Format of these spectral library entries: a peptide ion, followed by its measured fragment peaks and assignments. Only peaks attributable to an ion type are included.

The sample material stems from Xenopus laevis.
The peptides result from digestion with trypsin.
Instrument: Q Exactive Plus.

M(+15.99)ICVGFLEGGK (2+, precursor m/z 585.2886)
86.097[0.54] L/I immonium
129.102[0.09] y1-H2O
233.131[1.00] a2
261.126[0.15] b2
261.156[0.34] y3
364.133[0.11] b3
390.197[0.15] y4
707.371[0.39] y7
806.439[0.14] y8
909.445[0.42] y9
Probability correct: 99%

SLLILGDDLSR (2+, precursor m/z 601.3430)
86.097[0.67] L/I immonium
173.128[0.60] a2
175.118[0.09] y1
199.180[0.31] int LL-CO
201.123[0.90] b2
227.174[0.16] int LL
296.196[0.05] b3-H2O
314.206[0.76] b3
375.232[0.17] y3
399.295[0.11] a4
427.291[0.16] b4
490.261[0.21] y4
605.285[0.03] y5
662.308[0.89] y6
775.390[1.00] y7
888.475[0.50] y8
1001.564[0.21] y9
Probability correct: 99%

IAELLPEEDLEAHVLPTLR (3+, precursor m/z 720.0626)
157.133[0.15] a2
185.127[0.42] b2
199.105[0.12] int PT
201.085[0.18] int AE
215.138[0.12] int TL
227.103[0.15] int PE
243.133[0.18] int EL
314.169[1.00] b3
356.146[0.14] int PEE
427.256[0.37] b4
471.172[0.14] int PEED
486.300[0.61] y4
599.386[0.42] y5
698.458[0.39] y6
809.926[0.86] y14²⁺
835.514[0.18] y7
866.459[0.13] y15²⁺
906.547[0.21] y8
1618.875[0.15] y14
Probability correct: 99%